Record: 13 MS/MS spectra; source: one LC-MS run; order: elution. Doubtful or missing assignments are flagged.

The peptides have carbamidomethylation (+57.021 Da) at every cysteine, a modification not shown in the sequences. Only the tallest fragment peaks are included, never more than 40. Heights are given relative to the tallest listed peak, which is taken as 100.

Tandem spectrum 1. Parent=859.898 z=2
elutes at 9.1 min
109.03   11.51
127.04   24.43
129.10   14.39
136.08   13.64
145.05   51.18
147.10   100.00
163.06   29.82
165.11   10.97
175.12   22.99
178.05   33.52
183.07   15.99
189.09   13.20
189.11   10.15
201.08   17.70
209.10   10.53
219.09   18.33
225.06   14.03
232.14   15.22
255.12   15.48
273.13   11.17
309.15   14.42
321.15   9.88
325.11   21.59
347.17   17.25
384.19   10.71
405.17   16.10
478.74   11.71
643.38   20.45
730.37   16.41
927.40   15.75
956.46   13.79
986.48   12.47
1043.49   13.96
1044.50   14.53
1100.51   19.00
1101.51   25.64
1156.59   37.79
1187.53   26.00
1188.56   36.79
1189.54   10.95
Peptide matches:
- TSVDGASGGGAGGGGGAGGGVGR via the M+1 peak, probable
Residues whose order the peaks leave open: T1-S2, V3-S7, G10-V21
Fragment matches:
- y(1), 175.12
- y(2), 232.14
- y(14), 986.48
- y(15), 1043.49
- y(16), 1100.51
- b(2), 189.09
- y(15) M+1, 1044.50
- y(16) M+1, 1101.51

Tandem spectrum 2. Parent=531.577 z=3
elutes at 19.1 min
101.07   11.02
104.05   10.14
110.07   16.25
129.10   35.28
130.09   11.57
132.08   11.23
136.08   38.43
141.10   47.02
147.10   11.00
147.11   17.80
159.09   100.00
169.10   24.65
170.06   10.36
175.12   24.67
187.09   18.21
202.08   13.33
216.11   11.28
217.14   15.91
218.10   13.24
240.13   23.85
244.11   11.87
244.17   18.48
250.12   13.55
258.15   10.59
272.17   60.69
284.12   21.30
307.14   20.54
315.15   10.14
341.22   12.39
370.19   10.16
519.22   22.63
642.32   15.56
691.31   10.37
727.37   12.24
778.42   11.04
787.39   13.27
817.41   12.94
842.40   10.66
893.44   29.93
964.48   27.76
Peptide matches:
- AGWYSNADSGTHTPK via the M+1 peak, probable
Residues whose order the peaks leave open: A1-W3, Y4-A7, S9-T13
Fragment matches:
- y(1), 147.11
- y(2), 244.17
- y(7), 727.37
- y(8), 842.40
- b(3), 315.15
- y(1)-H2O, 129.10
- y(1)-NH3, 130.09
- a(2), 101.07
- imm(H), 110.07
- imm(Y), 136.08
- imm(W), 159.09

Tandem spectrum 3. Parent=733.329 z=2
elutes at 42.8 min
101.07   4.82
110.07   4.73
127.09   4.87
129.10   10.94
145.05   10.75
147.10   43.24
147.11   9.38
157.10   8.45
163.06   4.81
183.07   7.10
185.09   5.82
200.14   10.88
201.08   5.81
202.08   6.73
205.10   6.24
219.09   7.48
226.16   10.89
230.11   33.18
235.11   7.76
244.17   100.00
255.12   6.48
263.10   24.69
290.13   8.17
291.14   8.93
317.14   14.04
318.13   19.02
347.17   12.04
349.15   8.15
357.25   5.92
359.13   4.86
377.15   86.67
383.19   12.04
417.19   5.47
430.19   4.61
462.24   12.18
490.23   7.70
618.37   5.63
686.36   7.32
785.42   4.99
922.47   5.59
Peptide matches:
- TMGPSCNSEDVLR, possible
Fragment matches:
- a(2), 205.10

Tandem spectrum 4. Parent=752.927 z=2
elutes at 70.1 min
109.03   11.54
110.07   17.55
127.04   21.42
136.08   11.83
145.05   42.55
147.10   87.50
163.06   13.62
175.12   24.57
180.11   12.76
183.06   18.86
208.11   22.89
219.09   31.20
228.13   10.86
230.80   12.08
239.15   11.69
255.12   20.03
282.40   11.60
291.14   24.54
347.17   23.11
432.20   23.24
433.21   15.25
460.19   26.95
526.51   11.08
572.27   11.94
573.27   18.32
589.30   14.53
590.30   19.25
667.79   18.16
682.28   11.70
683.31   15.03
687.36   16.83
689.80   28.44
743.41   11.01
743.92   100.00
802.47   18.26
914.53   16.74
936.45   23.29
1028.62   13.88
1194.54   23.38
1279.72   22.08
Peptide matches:
- QPGGHLLLVGVGGSGR via the M+1 peak, likely
Fragment matches:
- y(1), 175.12
- y(5), 433.21
- y(7), 589.30
- y(10), 914.53
- b(6), 590.30
- y(7)-NH3, 572.27
- b(2)-H2O, 208.11
- b(5)-NH3, 460.19
- b(6)-NH3, 573.27
- precursor-H2O²⁺, 743.41
- precursor-NH3²⁺, 743.92
- imm(H), 110.07

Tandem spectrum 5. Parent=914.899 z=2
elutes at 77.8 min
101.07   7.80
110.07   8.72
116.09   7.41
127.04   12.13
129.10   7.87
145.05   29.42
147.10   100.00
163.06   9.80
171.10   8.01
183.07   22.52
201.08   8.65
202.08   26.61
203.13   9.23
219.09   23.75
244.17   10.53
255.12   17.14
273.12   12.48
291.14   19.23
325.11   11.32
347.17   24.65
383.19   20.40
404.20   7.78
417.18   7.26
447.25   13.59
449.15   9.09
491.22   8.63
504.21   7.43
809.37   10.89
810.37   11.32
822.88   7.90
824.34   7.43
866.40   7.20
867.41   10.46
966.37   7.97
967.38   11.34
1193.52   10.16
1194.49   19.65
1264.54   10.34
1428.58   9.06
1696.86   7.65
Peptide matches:
- NSAQYAGAVECWSCPK via the M+1 peak, confident
Residues whose order the peaks leave open: N1-S2, Q4-Y5, G7-V9, E10-W12, P15-K16
Fragment matches:
- y(2), 244.17
- y(3), 404.20
- y(4), 491.22
- y(7), 966.37
- y(10), 1193.52
- y(11), 1264.54
- b(2), 202.08
- b(3), 273.12
- y(1)-H2O, 129.10
- imm(Q), 101.07

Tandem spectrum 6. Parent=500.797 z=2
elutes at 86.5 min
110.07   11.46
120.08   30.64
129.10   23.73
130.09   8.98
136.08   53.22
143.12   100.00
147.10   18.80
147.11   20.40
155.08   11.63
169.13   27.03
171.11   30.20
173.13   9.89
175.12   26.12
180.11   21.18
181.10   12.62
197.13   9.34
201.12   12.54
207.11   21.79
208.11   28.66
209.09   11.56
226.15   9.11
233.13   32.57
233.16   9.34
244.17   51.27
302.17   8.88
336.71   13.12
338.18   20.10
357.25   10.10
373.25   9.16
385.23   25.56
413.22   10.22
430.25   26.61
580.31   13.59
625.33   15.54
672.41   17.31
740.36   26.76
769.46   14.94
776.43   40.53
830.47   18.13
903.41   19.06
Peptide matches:
- AVTSLVWPK, confident
Residues whose order the peaks leave open: A1-V2, T3-V6
Fragment matches:
- y(1), 147.11
- y(2), 244.17
- y(3), 430.25
- y(7), 830.47
- b(2), 171.11
- y(1)-H2O, 129.10
- y(1)-NH3, 130.09
- y(2)-H2O, 226.15
- y(3)-NH3, 413.22
- a(2), 143.12
- int TSL, 302.17

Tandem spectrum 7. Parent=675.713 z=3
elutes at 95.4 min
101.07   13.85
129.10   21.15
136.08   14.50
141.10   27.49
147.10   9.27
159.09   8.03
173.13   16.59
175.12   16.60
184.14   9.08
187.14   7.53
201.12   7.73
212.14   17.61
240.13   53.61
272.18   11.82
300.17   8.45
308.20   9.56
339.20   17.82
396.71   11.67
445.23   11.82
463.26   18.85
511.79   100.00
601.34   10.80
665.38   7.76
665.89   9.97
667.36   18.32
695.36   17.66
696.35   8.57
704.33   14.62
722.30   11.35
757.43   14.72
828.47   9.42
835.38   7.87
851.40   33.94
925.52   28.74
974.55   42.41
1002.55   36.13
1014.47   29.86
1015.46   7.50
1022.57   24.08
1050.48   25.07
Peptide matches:
- GRPGGGGGVPPLPPAGVAGGLQR via the M+1 peak, probable
Residues whose order the peaks leave open: G1-V9, G16-V17, A18-Q22
Fragment matches:
- y(1), 175.12
- y(6), 601.34
- y(8), 757.43
- y(9), 828.47
- y(10), 925.52
- y(10)²⁺, 463.26
- y(11), 1022.57
- y(11)²⁺, 511.79
- y(14)²⁺, 665.38
- b(9), 695.36
- b(10)²⁺, 396.71
- b(11)²⁺, 445.23
- b(12), 1002.55
- a(9), 667.36
- a(12), 974.55
- int PPL, 308.20
- imm(Q), 101.07
- y(14)²⁺ M+1, 665.89

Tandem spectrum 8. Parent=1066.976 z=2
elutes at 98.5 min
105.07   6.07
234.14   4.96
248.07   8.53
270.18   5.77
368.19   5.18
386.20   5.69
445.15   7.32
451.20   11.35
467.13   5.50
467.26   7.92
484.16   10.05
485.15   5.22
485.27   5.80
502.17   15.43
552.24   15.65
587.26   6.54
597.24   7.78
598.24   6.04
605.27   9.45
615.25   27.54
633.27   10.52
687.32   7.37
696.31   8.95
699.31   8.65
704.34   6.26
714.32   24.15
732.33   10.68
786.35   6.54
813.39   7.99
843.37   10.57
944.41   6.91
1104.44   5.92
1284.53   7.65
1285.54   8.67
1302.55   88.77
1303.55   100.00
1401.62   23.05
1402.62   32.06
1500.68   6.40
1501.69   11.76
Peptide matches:
- SCGGTGLVVPTCTGSFTGCSK, confident
Residues whose order the peaks leave open: S1-C2, G3-L7, P10-T11, G18-C19, S20-K21
Fragment matches:
- y(2), 234.14
- y(4), 451.20
- y(5), 552.24
- y(6), 699.31
- y(7), 786.35
- y(8), 843.37
- y(9), 944.41
- y(10), 1104.44
- y(12), 1302.55
- y(13), 1401.62
- y(14), 1500.68
- b(2), 248.07
- b(7), 633.27
- b(8), 732.33
- y(12)-H2O, 1284.53
- b(5)-H2O, 445.15
- b(6)-H2O, 502.17
- b(7)-H2O, 615.25
- b(8)-H2O, 714.32
- b(9)-H2O, 813.39
- a(7), 605.27
- a(8), 704.34
- int GLV, 270.18
- y(12)-H2O M+1, 1285.54
- y(12) M+1, 1303.55
- y(13) M+1, 1402.62

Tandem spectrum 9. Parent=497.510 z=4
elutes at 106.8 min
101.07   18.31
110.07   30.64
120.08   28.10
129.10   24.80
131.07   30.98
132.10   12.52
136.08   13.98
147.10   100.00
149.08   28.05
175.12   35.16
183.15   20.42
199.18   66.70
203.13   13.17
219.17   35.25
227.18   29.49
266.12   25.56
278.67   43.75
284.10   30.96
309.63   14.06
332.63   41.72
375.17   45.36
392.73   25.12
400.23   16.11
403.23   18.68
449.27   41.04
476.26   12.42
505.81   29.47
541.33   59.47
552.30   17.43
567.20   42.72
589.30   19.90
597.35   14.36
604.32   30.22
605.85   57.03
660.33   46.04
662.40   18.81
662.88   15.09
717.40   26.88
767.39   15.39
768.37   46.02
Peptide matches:
- PCHDGPIEALLLDRPAGR, confident
Residues whose order the peaks leave open: P1-G5, L12-D13, P15-G17
Fragment matches:
- y(1), 175.12
- y(4), 400.23
- y(5)²⁺, 278.67
- y(7)²⁺, 392.73
- y(8)²⁺, 449.27
- y(9)²⁺, 505.81
- y(10)²⁺, 541.33
- y(11)²⁺, 605.85
- y(12)²⁺, 662.40
- b(5), 567.20
- b(5)²⁺, 284.10
- b(6)²⁺, 332.63
- imm(H), 110.07

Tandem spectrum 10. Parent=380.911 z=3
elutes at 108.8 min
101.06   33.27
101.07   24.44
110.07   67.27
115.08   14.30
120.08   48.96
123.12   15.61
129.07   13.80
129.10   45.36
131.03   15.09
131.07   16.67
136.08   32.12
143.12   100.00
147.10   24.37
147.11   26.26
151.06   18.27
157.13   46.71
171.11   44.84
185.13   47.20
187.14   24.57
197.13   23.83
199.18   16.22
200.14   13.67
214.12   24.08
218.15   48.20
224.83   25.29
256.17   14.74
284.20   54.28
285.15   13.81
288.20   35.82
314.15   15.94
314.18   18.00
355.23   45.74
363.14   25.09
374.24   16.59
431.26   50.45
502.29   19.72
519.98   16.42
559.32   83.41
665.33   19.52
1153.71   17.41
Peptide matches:
- AVLALLGAGGVAK via the M+1 peak, confident
Residues whose order the peaks leave open: A1-V2, G10-V11
Fragment matches:
- y(1), 147.11
- y(2), 218.15
- y(4), 374.24
- y(5), 431.26
- y(6), 502.29
- y(7), 559.32
- b(2), 171.11
- b(3), 284.20
- b(4), 355.23
- y(1)-H2O, 129.10
- y(2)-H2O, 200.14
- a(2), 143.12
- int GGV, 214.12
- int AGGV, 285.15

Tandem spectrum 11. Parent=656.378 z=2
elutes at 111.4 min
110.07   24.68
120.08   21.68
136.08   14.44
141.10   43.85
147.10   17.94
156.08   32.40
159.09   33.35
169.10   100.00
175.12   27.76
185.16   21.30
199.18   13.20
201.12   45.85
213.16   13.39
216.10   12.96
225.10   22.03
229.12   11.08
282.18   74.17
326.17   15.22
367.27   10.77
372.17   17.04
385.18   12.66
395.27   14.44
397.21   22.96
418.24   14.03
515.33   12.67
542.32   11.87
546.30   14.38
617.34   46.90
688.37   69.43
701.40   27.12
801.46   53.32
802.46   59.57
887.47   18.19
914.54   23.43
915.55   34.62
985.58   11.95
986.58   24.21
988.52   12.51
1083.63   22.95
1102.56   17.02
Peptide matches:
- DLPALLAAQATAR via the M+1 peak, confident
Residues whose order the peaks leave open: D1-L2, A10-A12
Fragment matches:
- y(1), 175.12
- y(4), 418.24
- y(5), 546.30
- y(6), 617.34
- y(7), 688.37
- y(8), 801.46
- y(9), 914.54
- y(10), 985.58
- b(2), 229.12
- b(3), 326.17
- b(4), 397.21
- a(2), 201.12
- int LPA, 282.18
- int LPAL, 395.27
- y(8) M+1, 802.46
- y(9) M+1, 915.55
- y(10) M+1, 986.58

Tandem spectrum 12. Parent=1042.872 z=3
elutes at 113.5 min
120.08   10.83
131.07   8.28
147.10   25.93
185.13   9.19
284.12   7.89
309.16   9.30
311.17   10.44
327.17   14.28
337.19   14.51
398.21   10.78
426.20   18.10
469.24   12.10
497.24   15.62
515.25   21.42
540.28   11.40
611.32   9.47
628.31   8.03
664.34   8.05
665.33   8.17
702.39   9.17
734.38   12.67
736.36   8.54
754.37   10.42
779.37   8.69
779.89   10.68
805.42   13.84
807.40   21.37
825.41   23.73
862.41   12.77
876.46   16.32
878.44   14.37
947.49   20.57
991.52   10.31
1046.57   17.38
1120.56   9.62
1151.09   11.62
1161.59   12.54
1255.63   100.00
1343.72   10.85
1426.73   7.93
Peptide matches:
- EVGASAPAAAPPAAPTQAAAAVPDAAAQAAAEAAAK via the M+1 peak, possible
Fragment matches:
- y(8), 702.39
- y(14), 1255.63
- y(14)²⁺, 628.31
- y(26)²⁺, 1151.09
- y(33)³⁺, 947.49
- b(6), 515.25
- b(9), 754.37
- b(10), 825.41
- b(14), 1161.59
- b(5)-H2O, 426.20
- b(6)-H2O, 497.24
- b(8)-H2O, 665.33
- b(9)-H2O, 736.36
- b(10)-H2O, 807.40
- int PDA, 284.12
- int PTQ-H2O, 309.16
- int APAA, 311.17
- int PTQ, 327.17
- int AAPP, 337.19
- int PTQAA, 469.24
- int PTQAAA, 540.28

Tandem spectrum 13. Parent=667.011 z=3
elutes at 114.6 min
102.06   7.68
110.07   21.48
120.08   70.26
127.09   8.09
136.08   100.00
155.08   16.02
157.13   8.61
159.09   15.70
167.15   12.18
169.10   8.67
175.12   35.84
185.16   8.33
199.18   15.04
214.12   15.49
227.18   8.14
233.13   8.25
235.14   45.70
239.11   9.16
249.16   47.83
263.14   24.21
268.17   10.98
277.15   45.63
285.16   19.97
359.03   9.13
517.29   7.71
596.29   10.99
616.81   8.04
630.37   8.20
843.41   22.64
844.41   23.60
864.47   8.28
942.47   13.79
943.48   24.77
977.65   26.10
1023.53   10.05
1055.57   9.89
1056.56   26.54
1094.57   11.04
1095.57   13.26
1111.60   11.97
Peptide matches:
- AAAATAAEAAAGGAGGGASRRQR, unlikely
- YIAAYDLSEGPLCTVLGR via the M+1 peak, unlikely
Fragment matches (first sequence):
- y(1), 175.12
- b(3), 214.12
- b(4), 285.16
- y(12)-H2O, 1111.60
- imm(E), 102.06

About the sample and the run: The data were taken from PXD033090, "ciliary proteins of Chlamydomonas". The biological source of the sample is Chlamydomonas reinhardtii. Conditions of this sample: strain: 21gr (CC-1690, mt+); genotype: wild type; material: cilia. Proteins were proteolysed with trypsin. Setup: Q Exactive HF, HCD.